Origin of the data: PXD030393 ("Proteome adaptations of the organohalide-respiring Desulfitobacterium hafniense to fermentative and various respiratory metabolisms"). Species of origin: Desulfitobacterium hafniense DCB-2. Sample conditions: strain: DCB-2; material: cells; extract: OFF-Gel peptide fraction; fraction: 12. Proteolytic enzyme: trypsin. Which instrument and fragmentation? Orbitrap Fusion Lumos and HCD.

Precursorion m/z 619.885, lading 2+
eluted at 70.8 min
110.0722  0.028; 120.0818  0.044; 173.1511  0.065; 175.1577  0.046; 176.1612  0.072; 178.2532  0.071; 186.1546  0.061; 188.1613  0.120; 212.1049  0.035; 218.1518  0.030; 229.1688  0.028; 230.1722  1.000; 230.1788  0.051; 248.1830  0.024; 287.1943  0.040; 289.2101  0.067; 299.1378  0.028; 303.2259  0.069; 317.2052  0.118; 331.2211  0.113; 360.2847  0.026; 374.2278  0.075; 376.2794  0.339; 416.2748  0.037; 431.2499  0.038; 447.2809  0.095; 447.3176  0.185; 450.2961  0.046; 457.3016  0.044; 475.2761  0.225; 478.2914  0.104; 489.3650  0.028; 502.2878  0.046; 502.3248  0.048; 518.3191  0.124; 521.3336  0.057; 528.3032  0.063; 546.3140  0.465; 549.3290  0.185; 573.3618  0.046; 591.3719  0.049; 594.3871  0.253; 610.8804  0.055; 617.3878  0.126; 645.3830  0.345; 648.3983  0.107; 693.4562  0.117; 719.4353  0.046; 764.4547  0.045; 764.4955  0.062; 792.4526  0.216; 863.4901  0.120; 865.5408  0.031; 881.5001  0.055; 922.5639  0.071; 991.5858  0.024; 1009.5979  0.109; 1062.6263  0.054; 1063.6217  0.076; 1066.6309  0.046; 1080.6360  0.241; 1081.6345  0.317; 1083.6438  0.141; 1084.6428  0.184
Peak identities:
F immonium 120.0818
whole tag 230.1722
a1 289.2101
b1 317.2052
b2 374.2278
y1 376.2794
a3 447.2809
y2 447.3176
b3 475.2761
a4 518.3191
b4-H2O 528.3032
b4 546.3140
y3 594.3871
p-H2O^2 610.8804
a5 617.3878
b5 645.3830
y4 693.4562
a6 764.4547
y5 764.4955
b6 792.4526
b7 863.4901
y6 865.5408
y7 922.5639
Peptide: [TMT6plex]-SGTAVFAK[TMT6plex] 99%
Modified residues: a TMT 6/10/11-plex tag on the N-terminus and a TMT 6/10/11-plex tag on K8 | Elemental formula: C51[13C]8H97N11[15N]2O15 | Calculated mass: 1237.7436 Da | Backbone bonds with an ion: 7 of 7 | Source protein: Exodeoxyribonuclease III Xth (Dhaf_4586, B8FWT9) | Residues: 63-70 | Observed mass: 1237.755 Da | Specificity: one end was not made by the enzyme | Stretches of unproven order: none